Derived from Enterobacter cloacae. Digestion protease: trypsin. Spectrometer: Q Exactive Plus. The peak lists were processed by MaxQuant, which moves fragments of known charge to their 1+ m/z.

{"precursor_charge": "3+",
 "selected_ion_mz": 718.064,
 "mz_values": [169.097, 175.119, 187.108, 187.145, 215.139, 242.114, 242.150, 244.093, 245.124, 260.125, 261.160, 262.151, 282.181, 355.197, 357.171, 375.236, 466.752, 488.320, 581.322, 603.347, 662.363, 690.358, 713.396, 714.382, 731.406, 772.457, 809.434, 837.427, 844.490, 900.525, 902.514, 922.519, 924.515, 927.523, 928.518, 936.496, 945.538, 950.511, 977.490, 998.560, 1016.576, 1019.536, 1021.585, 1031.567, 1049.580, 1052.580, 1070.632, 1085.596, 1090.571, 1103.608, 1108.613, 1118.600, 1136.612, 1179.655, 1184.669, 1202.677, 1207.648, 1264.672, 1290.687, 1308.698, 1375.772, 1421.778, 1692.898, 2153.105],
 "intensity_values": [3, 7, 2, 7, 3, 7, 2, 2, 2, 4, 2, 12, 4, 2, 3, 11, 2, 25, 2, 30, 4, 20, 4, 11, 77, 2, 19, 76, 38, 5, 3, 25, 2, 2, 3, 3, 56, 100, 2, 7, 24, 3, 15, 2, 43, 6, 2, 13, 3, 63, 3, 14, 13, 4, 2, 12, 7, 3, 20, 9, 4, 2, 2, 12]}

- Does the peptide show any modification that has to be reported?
  Nope.

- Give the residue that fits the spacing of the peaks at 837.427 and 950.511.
  gap=113.084; residue=leucine or isoleucine (L/I); residue mass=113.084

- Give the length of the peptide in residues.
  Residues: 18.

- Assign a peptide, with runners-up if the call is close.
  LRQEYFLVSATIQDILSR
Chance of being right: 99%

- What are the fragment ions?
  169.097 is int. VS-H2O; 175.119 is y1+; 187.108 is int. VS; 187.145 is int. TI-CO; 215.139 is int. TI; 242.114 is int. SAT-H2O; 242.150 is int. IQ; 244.093 is int. QD; 245.124 is y2-NH3+; 260.125 is int. SAT; 261.160 is int. FL; 262.151 is y2+; 375.236 is y3+; 466.752 is b7-H2O++; 488.320 is y4+; 603.347 is y5+; 662.363 is a5+; 690.358 is b5+; 713.396 is y6-H2O+; 714.382 is y6-NH3+; 731.406 is y6+; 809.434 is a6+; 837.427 is b6+; 844.490 is y7+; 922.519 is a7+; 927.523 is y8-H2O+; 928.518 is y8-NH3+; 945.538 is y8+; 950.511 is b7+; 998.560 is y9-H2O+; 1016.576 is y9+; 1021.585 is a8+; 1031.567 is b8-H2O+; 1049.580 is b8+; 1085.596 is y10-H2O+; 1103.608 is y10+; 1108.613 is a9+; 1118.600 is b9-H2O+; 1136.612 is b9+; 1179.655 is a10+; 1184.669 is y11-H2O+; 1202.677 is y11+; 1207.648 is b10+; 1290.687 is b11-H2O+; 1308.698 is b11+; 1421.778 is b12+

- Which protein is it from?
  Alpha-1,4 glucan phosphorylase (TUM16652_09080, A0ABD0BQP2), residues 283 to 300 (not unique: other genes encoding it, 6).

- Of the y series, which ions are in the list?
  y1, y2, y3, y4, y5, y6, y7, y8, y9, y10 and y11.

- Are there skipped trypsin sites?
  1 missed: after R2.